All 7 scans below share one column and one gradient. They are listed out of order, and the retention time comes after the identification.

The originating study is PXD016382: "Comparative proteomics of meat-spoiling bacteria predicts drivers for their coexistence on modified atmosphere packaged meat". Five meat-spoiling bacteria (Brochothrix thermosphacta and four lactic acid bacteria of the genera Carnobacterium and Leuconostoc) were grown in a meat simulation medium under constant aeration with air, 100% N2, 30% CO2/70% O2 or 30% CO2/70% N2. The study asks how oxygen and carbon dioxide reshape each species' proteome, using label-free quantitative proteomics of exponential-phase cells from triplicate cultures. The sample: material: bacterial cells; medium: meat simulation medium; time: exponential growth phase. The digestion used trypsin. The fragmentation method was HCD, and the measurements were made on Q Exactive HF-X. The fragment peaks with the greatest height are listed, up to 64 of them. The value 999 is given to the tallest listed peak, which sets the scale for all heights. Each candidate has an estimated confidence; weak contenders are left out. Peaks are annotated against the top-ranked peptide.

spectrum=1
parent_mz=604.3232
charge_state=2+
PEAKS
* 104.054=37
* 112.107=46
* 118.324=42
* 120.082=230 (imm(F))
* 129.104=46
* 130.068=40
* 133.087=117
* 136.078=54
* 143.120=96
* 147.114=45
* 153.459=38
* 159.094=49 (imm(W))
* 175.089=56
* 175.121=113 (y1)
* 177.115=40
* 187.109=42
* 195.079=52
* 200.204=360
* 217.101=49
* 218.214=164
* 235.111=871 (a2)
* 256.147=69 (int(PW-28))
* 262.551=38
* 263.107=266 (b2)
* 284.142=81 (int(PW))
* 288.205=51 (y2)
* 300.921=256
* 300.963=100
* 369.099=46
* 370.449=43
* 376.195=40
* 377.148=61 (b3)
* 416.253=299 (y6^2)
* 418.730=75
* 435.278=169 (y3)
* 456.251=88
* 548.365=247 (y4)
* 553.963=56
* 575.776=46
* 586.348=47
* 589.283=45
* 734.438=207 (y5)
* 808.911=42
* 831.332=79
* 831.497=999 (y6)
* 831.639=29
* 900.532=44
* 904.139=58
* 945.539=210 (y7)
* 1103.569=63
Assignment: DFNPWLFLR, 99%
Elution time: 66.4 minutes

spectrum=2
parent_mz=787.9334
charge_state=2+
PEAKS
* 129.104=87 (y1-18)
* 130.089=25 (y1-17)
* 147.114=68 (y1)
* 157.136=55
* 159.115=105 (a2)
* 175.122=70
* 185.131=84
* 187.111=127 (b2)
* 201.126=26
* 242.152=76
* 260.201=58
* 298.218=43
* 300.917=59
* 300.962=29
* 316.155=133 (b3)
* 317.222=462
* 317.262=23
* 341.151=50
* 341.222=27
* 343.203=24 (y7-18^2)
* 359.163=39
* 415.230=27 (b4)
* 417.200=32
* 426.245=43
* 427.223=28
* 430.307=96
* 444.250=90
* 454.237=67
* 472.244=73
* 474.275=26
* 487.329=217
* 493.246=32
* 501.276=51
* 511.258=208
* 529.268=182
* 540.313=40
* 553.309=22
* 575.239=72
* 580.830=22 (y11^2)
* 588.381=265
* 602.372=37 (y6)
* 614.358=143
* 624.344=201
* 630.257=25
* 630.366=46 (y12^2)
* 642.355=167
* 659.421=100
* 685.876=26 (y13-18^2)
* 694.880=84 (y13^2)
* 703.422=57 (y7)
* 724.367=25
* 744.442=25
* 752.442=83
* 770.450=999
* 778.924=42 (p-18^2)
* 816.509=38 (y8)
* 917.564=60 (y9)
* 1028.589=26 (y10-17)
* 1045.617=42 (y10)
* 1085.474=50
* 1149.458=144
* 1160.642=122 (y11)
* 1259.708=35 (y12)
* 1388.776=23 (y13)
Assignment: SVEVDQTLTGNGVKK, 99%
Elution time: 34.5 minutes

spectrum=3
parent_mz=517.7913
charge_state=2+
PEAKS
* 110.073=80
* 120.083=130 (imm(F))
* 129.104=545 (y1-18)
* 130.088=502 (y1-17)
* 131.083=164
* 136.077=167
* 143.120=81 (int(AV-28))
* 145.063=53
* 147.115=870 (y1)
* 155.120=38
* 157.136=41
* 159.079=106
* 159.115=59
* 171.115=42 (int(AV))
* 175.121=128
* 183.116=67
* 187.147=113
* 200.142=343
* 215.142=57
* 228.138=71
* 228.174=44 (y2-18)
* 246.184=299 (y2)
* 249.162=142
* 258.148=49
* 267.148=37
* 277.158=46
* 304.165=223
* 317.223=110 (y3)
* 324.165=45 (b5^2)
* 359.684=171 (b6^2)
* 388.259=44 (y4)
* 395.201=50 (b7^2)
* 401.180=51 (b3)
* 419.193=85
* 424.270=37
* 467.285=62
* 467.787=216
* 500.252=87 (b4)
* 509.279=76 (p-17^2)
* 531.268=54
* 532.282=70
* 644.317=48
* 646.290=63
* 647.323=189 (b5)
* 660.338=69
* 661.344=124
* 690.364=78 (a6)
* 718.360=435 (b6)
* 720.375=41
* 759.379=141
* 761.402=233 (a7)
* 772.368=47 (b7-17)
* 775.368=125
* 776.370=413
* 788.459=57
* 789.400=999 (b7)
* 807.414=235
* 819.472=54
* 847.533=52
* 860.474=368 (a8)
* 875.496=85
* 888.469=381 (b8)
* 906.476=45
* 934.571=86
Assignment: RDEVFAAVK, 99%
Elution time: 35.2 minutes

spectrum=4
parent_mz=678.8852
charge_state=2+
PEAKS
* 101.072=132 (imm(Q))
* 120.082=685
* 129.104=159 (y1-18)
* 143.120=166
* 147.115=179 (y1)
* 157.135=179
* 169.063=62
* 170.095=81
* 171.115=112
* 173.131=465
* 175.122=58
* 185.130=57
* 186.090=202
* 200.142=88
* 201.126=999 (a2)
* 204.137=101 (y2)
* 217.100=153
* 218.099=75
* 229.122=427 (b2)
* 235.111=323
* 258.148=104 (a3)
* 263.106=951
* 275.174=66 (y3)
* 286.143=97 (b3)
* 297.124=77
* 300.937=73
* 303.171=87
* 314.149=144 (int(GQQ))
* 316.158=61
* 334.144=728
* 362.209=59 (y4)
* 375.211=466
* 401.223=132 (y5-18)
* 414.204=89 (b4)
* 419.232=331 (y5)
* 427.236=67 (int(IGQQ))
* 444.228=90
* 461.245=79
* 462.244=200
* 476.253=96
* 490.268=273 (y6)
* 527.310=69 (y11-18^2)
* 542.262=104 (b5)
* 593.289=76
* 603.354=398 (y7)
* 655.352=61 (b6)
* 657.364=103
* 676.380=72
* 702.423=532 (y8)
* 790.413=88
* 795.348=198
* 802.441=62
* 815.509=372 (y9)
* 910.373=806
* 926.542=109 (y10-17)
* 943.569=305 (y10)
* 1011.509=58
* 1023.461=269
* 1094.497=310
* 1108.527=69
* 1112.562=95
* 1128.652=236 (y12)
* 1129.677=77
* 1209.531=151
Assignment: DIGQQIVLAGSAGK, 99%
Elution time: 46.6 minutes

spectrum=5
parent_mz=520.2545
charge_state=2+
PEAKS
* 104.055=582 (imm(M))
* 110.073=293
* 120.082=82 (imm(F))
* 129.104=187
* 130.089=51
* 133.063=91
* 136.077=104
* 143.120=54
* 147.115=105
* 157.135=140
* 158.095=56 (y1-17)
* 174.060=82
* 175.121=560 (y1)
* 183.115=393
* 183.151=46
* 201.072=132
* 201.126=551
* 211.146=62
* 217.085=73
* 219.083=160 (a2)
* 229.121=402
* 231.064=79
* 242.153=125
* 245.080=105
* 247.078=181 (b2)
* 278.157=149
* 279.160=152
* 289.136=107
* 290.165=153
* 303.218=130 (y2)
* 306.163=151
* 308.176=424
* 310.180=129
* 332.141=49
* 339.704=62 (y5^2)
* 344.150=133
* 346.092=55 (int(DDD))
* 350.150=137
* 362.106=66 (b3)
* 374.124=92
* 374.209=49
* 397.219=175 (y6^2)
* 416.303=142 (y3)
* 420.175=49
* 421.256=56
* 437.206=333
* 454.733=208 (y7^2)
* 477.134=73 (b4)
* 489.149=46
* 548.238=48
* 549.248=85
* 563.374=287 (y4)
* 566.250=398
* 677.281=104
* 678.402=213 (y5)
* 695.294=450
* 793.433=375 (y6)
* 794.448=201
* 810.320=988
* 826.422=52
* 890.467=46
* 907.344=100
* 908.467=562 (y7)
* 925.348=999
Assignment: MDDDFIKR, 99%
Elution time: 36.2 minutes

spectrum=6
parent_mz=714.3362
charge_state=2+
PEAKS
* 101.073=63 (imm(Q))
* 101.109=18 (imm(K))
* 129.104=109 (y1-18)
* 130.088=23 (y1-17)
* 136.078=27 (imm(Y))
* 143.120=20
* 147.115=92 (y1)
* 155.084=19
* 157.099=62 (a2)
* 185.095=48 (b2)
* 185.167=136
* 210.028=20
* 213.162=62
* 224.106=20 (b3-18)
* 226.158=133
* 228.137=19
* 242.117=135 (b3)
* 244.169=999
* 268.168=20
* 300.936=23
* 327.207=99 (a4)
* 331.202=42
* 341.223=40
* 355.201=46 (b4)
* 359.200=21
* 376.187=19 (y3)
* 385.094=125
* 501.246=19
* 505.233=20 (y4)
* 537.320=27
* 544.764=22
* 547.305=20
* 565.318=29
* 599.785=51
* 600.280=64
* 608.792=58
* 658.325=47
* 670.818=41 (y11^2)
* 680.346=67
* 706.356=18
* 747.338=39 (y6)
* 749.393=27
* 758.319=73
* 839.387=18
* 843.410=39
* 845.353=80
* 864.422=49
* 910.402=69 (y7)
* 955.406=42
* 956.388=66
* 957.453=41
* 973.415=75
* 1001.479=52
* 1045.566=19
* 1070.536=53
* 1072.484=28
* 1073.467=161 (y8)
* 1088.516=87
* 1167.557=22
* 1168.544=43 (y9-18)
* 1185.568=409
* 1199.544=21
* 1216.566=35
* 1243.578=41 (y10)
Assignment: SPGIYYNQENDK, 99%
Apparently also in the isolation window: LVQSHDYNLDPK [z=2] - b2 213.162, y2 244.169, b3 341.223, y3 359.200, b5 565.318, b6 680.346, y6 749.393, b7 843.410, y7 864.422, b8 957.453, y8 1001.479, b9 1070.536, y9 1088.516, b10 1185.568
Elution time: 33.5 minutes

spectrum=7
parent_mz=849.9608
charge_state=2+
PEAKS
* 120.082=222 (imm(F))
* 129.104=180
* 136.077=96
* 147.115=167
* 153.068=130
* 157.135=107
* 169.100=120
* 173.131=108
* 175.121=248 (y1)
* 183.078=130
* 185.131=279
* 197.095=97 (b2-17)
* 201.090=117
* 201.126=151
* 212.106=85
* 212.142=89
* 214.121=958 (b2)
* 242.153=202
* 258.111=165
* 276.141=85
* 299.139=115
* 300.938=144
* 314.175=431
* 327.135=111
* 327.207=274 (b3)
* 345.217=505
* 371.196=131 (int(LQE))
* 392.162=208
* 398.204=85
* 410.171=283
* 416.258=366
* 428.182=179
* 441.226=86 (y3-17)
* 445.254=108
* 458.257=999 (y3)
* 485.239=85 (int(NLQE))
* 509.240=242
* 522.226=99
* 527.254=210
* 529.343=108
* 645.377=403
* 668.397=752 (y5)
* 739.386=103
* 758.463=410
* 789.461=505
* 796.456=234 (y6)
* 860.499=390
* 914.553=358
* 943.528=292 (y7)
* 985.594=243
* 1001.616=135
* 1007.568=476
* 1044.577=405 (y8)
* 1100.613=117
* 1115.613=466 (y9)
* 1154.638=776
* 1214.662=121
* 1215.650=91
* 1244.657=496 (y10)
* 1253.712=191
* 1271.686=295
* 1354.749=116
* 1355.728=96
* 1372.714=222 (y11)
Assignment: VNLQEATFQPIPWR, 99%
Apparently also in the isolation window: EAGSTVFFAPYIAPTK [z=2] - y1 147.115, b2 201.090, b3 258.111, y3 345.217, y4 416.258, y5 529.343, y7 789.461, y8 860.499, y9 1007.568, y10 1154.638, y11 1253.712
Elution time: 56.7 minutes